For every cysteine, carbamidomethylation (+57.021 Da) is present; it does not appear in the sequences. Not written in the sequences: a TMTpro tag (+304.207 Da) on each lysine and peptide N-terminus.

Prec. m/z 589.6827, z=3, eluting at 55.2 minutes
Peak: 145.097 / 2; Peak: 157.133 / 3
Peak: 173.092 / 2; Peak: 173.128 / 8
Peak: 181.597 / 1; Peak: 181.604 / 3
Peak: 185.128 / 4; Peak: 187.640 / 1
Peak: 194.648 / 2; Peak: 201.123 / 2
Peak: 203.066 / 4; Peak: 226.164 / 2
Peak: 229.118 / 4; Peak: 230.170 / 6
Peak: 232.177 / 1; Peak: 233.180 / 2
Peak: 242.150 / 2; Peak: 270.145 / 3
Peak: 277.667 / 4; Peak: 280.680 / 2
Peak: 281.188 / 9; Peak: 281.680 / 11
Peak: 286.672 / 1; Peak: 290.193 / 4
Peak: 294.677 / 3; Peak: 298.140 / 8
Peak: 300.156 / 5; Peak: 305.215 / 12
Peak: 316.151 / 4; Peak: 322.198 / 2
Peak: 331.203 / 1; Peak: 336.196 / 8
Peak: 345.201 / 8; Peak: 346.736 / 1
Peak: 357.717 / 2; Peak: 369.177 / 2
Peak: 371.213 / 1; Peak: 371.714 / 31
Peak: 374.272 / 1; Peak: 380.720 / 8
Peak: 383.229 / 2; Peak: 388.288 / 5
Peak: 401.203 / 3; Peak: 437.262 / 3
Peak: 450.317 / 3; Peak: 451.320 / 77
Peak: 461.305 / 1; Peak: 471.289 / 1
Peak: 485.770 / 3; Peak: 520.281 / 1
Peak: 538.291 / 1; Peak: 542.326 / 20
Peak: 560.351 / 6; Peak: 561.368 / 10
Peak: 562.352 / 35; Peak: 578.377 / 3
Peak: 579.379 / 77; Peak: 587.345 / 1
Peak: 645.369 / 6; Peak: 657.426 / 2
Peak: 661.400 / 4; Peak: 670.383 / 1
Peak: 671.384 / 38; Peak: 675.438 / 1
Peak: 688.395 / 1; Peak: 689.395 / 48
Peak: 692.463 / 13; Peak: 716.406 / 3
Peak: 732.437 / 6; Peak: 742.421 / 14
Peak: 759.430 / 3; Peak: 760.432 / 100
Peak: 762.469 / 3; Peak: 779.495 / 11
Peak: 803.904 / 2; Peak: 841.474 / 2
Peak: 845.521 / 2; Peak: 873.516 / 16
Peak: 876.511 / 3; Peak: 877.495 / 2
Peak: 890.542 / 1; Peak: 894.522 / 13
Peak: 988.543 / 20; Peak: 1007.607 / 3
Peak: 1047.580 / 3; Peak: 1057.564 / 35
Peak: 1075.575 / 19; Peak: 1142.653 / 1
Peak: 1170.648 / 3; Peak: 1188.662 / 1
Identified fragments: 451.320 = y1 +K, 226.164 = y1²⁺, 579.379 = y2 +Q, 290.193 = y2²⁺, 692.463 = y3 +L, 346.736 = y3²⁺, 779.495 = y4 +S, 894.522 = y5 +D, 1007.607 = y6 +L, 689.395 = b3 +PWT, 760.432 = b4 +A, 873.516 = b5 +L, 988.543 = b6 +D, 1075.575 = b7 +S, 1188.662 = b8 +L, 561.368 = y2-H2O, 562.352 = y2-NH3, 281.680 = y2-NH3²⁺, 675.438 = y3-NH3, 762.469 = y4-NH3, 876.511 = y5-H2O, 877.495 = y5-NH3, 671.384 = b3-H2O, 742.421 = b4-H2O, 1057.564 = b7-H2O, 1170.648 = b8-H2O, 374.272 = a1, 560.351 = a2, 661.400 = a3, 732.437 = a4, 845.521 = a5, 1047.580 = a7, 145.097 = int(TA-CO), 157.133 = int(AL-CO), 173.092 = int(TA), 173.128 = int(SL-CO), 185.128 = int(AL), 201.123 = int(SL), 203.066 = int(DS), 229.118 = int(LD), 242.150 = int(LQ), 298.140 = int(LDS-H2O), 300.156 = int(ALD), 316.151 = int(LDS), 401.203 = int(TALD), 305.215 = cleaved tag
Peptide matches:
#1 PWTALDSLQK: 99%
Modified residues: only the fixed ones | Chemical formula: C69[13C]14H133N15[15N]4O22 | From protein: Cytoplasmic dynein 1 light intermediate chain 1 (Dync1li1, Q8R1Q8) | Protein positions: 155-164 | Stretches of unproven order: P1-T3

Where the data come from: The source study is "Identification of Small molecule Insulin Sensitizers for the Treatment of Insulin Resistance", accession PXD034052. Species sampled: Mus musculus. Digestion was done with trypsin. Run on Orbitrap Eclipse, fragmented with HCD.